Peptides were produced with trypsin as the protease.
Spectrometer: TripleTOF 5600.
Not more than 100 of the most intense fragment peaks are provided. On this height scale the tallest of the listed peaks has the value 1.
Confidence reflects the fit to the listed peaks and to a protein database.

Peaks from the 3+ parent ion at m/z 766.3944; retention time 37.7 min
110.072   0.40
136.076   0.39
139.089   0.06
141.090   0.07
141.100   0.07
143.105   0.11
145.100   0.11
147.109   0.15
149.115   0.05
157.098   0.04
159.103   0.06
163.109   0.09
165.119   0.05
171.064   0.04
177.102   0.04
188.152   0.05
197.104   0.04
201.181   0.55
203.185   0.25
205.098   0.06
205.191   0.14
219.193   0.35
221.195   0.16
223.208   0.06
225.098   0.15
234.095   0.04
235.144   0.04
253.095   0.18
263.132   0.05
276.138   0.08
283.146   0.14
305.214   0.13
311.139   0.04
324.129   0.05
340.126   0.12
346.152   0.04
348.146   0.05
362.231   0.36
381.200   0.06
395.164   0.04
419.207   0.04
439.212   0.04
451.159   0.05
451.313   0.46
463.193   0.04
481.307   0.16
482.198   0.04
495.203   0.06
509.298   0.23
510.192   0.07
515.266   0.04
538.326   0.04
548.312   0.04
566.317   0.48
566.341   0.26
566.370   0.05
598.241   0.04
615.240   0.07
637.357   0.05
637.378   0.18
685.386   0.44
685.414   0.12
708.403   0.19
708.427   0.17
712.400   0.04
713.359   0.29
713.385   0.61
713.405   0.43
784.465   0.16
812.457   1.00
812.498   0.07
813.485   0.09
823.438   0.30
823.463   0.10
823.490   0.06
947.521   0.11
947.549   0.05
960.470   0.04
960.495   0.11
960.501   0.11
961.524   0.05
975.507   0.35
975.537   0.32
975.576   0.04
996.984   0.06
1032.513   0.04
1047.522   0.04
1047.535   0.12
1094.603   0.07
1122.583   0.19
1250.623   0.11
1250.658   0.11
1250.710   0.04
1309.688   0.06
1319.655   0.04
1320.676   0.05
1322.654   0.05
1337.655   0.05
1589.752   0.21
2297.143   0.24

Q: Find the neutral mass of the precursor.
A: Mass (neutral) 2296.161 Da, computed as (m/z − 1.00728) × 3.

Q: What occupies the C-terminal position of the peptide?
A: Lysine, i.e. K.

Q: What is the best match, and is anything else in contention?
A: (itraq8)-GFGFVYFQSHDAADK(itraq8)
Reliability: 0.99
Alternative assignments: nothing close

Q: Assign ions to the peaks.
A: 110.072 [immonium H], 136.076 [immonium Y], 177.102 [int FG-CO], 205.098 [int FG], 225.098 [int SH], 311.139 [int YF], 324.129 [int HDA], 362.231 [b1+], 395.164 [int HDAA], 451.313 [y1+], 481.307 [a2+], 509.298 [b2+], 515.266 [y7-H2O++], 538.326 [a3+], 548.312 [b3-H2O+], 566.317 [b3+], 566.341 [y2+], 637.378 [y3+], 708.403 [y4+], 713.385 [b4+], 784.465 [a5+], 812.457 [b5+], 823.438 [y5+], 947.521 [a6+], 960.501 [y6+], 975.507 [b6+], 1047.535 [y7+], 1122.583 [b7+], 1250.658 [b8+], 1319.655 [b9-H2O+], 1322.654 [y9+], 1337.655 [b9+], 1589.752 [b11+]

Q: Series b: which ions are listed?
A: b1, b2, b3, b4, b5, b6, b7, b8, b9 and b11.